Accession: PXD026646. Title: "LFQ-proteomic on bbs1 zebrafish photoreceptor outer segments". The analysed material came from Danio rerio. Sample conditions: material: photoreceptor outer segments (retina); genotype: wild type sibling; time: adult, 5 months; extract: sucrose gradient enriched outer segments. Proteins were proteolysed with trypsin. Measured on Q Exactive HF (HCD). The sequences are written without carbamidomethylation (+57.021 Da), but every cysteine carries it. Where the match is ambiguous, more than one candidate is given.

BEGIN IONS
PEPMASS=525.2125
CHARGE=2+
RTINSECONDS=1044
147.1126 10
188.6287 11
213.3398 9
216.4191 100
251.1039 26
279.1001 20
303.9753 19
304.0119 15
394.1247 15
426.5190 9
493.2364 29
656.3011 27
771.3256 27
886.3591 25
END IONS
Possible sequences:
1. YDDYGSSSR | high
Formula: C43H60N12O19
Calculated mass: 1048.4098 Da
Mass error: +0.6 ppm
Intensity explained: 49%
Source protein: RNA-binding motif protein, X chromosome (rbmx, Q7ZWA3)
Protein positions: 301-309
Measured neutral mass: 1048.410 Da
Order not fixed by the main ion series: G5-R9
Peak labels:
a_2 251.1039
b_2 279.1001
b_3 394.1247
y_5 493.2364
y_6 656.3011
y_7 771.3256
y_8 886.3591